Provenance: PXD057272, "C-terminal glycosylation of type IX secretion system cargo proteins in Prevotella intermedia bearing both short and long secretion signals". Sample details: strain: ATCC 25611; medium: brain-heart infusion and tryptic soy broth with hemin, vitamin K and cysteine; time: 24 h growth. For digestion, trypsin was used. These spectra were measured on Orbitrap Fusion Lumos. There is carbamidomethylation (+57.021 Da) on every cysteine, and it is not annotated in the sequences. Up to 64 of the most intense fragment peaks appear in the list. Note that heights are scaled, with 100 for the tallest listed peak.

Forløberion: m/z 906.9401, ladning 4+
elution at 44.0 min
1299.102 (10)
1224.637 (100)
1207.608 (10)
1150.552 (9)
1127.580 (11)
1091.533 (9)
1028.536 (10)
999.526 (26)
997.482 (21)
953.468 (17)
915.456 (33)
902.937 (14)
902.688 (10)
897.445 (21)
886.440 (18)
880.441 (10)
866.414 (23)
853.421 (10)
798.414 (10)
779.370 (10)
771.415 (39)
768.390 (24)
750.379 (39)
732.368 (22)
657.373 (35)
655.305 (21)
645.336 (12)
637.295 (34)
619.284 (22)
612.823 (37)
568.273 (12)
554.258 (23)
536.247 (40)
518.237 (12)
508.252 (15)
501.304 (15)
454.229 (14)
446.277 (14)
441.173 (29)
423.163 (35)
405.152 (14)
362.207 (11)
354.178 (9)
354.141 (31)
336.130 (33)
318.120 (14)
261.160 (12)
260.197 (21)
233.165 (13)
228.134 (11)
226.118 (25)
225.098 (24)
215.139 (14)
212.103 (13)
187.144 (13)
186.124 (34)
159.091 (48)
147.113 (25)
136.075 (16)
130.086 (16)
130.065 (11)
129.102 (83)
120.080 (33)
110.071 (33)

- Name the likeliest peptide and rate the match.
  {"ESHSITIFIGEDDKM(ox)FYGEGKPQLDNPNWLK": "firm"}

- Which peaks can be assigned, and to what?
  [(110.071, "imm. H"), (120.080, "imm. F"), (129.102, "y1-18"), (130.086, "y1-17"), (136.075, "imm. Y"), (147.113, "y1"), (159.091, "imm. W"), (186.124, "int(GK)"), (187.144, "int(IT-28)"), (212.103, "int(NP)"), (215.139, "int(IT)"), (225.098, "int(SH)"), (226.118, "int(PQ)"), (233.165, "int(IF-28)"), (260.197, "y2"), (261.160, "int(IF)"), (336.130, "b3-18"), (354.141, "b3"), (362.207, "int(TIF)"), (423.163, "b4-18"), (441.173, "b4"), (446.277, "y3"), (454.229, "int(PQLD)"), (536.247, "b5-18"), (554.258, "b5"), (568.273, "int(PQLDN)"), (612.823, "y10(2+)"), (637.295, "b6-18"), (655.305, "b6"), (657.373, "y5"), (750.379, "b7-18"), (768.390, "b7"), (771.415, "y6"), (798.414, "y14(2+)"), (886.440, "y7"), (897.445, "b8-18"), (902.688, "parent-17(4+)"), (902.937, "parent-17(4+) isotope"), (915.456, "b8"), (999.526, "y8"), (1028.536, "b9"), (1127.580, "y9"), (1207.608, "y10-17"), (1224.637, "y10"), (1299.102, "y22(2+)")]

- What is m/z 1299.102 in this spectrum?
  m/z 1299.102 is y22(2+): the last 22 residues (GEDDKMFYGEGKPQLDNPNWLK), charge 2+.